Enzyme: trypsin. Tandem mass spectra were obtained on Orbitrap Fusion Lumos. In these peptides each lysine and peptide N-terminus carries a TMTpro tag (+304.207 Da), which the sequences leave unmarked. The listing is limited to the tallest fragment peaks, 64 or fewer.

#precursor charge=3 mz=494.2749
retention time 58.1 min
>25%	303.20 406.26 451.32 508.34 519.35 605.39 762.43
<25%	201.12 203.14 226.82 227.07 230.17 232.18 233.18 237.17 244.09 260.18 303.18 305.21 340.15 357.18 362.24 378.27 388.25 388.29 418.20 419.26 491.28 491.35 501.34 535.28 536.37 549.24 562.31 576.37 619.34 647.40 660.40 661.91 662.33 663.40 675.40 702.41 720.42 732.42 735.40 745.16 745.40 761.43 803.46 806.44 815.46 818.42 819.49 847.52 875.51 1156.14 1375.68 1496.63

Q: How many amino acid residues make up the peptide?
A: Residue count: 11.

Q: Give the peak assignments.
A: {"303.18": "y2+ +QR", "418.20": "y3+ +D", "549.24": "y4+ +M", "662.33": "y5+ +I", "818.42": "y7+ +GV", "406.26": "b1+ +T", "519.35": "b2+ +L", "576.37": "b3+ +G", "663.40": "b4+ +S", "720.42": "b5+ +G", "819.49": "b6+ +V", "501.34": "b2-H2O+", "702.41": "b5-H2O+", "378.27": "a1+", "491.35": "a2+", "305.21": "whole tag"}

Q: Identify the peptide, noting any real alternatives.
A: TLGSGVIMDQR
ID confidence: 99%

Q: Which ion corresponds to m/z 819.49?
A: The peak at m/z 819.49 is the ion b6+, which here means the first 6 residues (TLGSGV), charge 1+.

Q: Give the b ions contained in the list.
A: b1, b2, b3, b4, b5 and b6.

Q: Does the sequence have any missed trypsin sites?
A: Missed sites: 0.